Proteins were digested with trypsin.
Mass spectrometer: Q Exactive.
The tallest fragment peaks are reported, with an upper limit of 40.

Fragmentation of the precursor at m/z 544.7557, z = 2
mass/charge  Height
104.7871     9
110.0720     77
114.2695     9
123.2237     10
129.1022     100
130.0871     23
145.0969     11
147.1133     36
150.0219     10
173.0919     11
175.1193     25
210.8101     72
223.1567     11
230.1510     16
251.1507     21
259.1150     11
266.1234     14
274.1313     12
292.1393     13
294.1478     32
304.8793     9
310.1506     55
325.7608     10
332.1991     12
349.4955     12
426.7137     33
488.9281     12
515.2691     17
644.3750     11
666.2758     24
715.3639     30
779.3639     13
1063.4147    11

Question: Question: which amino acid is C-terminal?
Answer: Lysine, i.e. K.

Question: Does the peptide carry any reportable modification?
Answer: The answer is yes: oxidation on M8.

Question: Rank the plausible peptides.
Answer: ATHINEEM(+15.99)K (prob. 0.99)

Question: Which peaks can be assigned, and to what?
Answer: imm H at 110.0720; y1-H2O at 129.1022; y1-NH3 at 130.0871; a2 at 145.0969; y1 at 147.1133; b2 at 173.0919; y2-CH4SO at 230.1510; b3-H2O at 292.1393; y2 at 294.1478; b3 at 310.1506; y5 at 666.2758; y6-CH4SO at 715.3639; y6 at 779.3639